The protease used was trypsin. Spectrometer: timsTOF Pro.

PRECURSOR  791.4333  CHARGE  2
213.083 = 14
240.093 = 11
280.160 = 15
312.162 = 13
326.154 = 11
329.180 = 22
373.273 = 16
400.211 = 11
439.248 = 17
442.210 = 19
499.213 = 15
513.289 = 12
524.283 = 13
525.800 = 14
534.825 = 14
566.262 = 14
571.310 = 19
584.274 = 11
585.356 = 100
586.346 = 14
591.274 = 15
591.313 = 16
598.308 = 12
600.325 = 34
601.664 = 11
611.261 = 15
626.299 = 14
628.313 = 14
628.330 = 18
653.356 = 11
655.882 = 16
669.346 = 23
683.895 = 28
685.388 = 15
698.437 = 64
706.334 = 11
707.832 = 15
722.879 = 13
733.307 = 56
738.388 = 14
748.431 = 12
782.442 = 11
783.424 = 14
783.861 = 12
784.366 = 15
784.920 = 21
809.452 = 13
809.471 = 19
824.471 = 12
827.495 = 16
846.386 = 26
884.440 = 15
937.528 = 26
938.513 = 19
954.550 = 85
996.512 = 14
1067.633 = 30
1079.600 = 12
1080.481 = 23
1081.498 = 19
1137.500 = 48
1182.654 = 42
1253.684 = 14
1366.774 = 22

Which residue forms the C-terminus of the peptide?
Lysine, symbol K.

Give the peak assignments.
ion	m/z
b3	329.180
y3	373.273
b4	400.211
int LPDI	439.248
y5	585.356
a6	600.325
b6	628.330
y12^2	683.895
y6	698.437
prec-H2O^2	782.442
y7-NH3	809.471
b8	884.440
y8-NH3	937.528
y8	954.550
y9	1067.633
y10	1182.654
y11	1253.684
y12	1366.774

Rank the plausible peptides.
#1 SQLADLQQLPDILK 99%

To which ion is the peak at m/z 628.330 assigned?
At m/z 628.330 the ion is b6, which denotes the first 6 residues (SQLADL), charge 1+.

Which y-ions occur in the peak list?
y3, y5, y6, y8, y9, y10, y11 and y12.

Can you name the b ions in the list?
b3, b4, b6 and b8.

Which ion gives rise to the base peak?
m/z 585.356 is y5: the last 5 residues (PDILK), charge 1+.